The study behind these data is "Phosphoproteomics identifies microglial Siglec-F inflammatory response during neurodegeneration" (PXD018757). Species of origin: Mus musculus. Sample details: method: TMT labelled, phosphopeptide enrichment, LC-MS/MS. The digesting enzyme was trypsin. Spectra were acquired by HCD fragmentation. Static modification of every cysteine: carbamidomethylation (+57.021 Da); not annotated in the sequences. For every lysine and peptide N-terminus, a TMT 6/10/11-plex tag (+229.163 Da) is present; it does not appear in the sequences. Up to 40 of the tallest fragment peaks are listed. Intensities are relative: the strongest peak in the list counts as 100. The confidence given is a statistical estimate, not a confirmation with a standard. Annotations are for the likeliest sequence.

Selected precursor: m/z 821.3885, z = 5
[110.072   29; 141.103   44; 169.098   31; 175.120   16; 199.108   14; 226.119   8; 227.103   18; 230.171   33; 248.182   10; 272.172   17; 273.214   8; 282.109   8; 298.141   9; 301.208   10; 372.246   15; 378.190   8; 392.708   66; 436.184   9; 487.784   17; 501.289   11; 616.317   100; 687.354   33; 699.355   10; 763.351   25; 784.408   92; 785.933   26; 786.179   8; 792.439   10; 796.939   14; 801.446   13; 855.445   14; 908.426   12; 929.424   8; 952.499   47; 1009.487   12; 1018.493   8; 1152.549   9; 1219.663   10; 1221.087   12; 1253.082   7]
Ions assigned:
175.120,y1 +R
687.354,y6
784.408,y7 +P
392.708,y7^2
855.445,y8 +A
952.499,y9 +P
1219.663,y12 +PGL
301.208,b1 +A
372.246,b2 +A
501.289,b3 +E
616.317,b4 +D
763.351,b5 +M[Oxidation]
1253.082,b22^2
699.355,b5-64
273.214,a1
141.103,internal AP-28
169.098,internal AP
199.108,internal PT
226.119,internal PAG
227.103,internal PE
298.141,internal PEA
110.072,immonium H
230.171,cleaved tag
Possible sequences:
1. AAEDM[Oxidation]PEAEQDLERAPTPGGGHPDS[Phospho]PGLPAPAGQQQR	very likely, 85%
Modified residues: oxidation on M5 and phosphorylation on S25
Precursor error: +9.0 ppm
Matched intensity: 76%
Backbone bonds with an ion: 12 of 36
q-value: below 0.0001